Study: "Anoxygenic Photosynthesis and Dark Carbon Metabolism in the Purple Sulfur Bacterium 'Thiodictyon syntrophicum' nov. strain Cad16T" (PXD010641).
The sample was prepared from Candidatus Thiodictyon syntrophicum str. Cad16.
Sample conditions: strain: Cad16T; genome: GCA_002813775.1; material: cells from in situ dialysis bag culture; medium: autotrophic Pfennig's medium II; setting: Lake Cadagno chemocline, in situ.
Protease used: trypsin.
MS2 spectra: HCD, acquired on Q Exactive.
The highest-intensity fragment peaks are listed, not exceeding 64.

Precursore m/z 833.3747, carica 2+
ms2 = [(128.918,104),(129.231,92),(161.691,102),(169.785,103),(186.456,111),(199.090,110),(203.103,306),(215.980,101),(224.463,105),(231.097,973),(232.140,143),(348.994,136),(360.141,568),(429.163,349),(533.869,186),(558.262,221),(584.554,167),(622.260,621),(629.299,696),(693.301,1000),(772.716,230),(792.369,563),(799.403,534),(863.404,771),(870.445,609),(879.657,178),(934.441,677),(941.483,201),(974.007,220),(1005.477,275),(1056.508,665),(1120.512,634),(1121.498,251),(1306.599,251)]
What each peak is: 232.140: y(2); 622.260: y(6); 693.301: y(7); 792.369: y(8); 863.404: y(9); 934.441: y(10); 1005.477: y(11); 1120.512: y(12); 1306.599: y(14); 231.097: b(2); 360.141: b(3); 558.262: y(6)-CH4SO; 629.299: y(7)-CH4SO; 799.403: y(9)-CH4SO; 870.445: y(10)-CH4SO; 941.483: y(11)-CH4SO; 1056.508: y(12)-CH4SO; 429.163: b(4)-H2O; 203.103: a(2)
Best match: TEESVDAAAVAGGM(ox)EGR
How sure: 99%
Monoisotopic mass: 1664.7312 Da | Mass error: +2.2 ppm | Matched intensity: 82% | Taxon: Candidatus Thiodictyon | Stretches of unproven order: T1-E2, S4-V5, G12-E15, G16-R17